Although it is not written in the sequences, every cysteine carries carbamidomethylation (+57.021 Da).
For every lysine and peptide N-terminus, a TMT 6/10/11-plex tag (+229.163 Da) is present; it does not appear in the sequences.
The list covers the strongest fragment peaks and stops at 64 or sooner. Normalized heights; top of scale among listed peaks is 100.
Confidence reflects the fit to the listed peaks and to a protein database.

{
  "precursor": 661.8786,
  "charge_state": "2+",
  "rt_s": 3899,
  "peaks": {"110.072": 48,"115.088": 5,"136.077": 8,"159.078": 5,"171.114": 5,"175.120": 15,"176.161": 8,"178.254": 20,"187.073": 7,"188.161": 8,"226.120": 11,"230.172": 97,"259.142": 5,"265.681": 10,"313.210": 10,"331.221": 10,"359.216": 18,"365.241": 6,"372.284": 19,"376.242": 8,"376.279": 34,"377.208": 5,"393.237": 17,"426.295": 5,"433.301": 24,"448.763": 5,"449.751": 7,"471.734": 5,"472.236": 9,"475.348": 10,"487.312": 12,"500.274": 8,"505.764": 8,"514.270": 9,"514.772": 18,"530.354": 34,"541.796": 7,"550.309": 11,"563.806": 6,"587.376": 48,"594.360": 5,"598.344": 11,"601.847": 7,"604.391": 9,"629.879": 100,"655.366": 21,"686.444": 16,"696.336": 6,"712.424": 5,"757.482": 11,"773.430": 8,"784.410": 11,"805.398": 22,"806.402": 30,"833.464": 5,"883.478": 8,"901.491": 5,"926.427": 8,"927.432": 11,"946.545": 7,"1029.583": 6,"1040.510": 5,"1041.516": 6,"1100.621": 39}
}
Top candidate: M[Oxidation]INDEVK (confidence 0.90)
Modifications: oxidation on M1
Molecular formula: C51[13C]8H101N11[15N]2O18S
Calculated mass: 1321.7317 Da
Intensity explained: 32%
Cleavages seen: 5 of 6
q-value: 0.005
Protein: Pyridoxamine 5'-phosphate oxidase-related FMN-binding (Dhaf_0013, B8FXX7)
Taxon: Desulfitobacterium hafniense
Observed mass: 1321.743 Da
Fragment ions: 230.172: tag ion | 376.279: y1 | 377.208: b1 | 426.295: b2-CH4SO | 475.348: y2 | 604.391: y3 | 629.879: parent-CH4SO²⁺ | 655.366: b4-CH4SO | 784.410: b5-CH4SO | 833.464: y5 | 883.478: b6-CH4SO | 946.545: y6

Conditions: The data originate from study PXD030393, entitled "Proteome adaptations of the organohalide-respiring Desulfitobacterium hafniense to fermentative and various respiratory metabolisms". The sample analysed here came from Desulfitobacterium hafniense DCB-2. Sample conditions: strain: DCB-2; material: cells; extract: OFF-Gel peptide fraction; fraction: 02. Proteins were digested with trypsin. How were the spectra acquired? On Orbitrap Fusion Lumos, using HCD.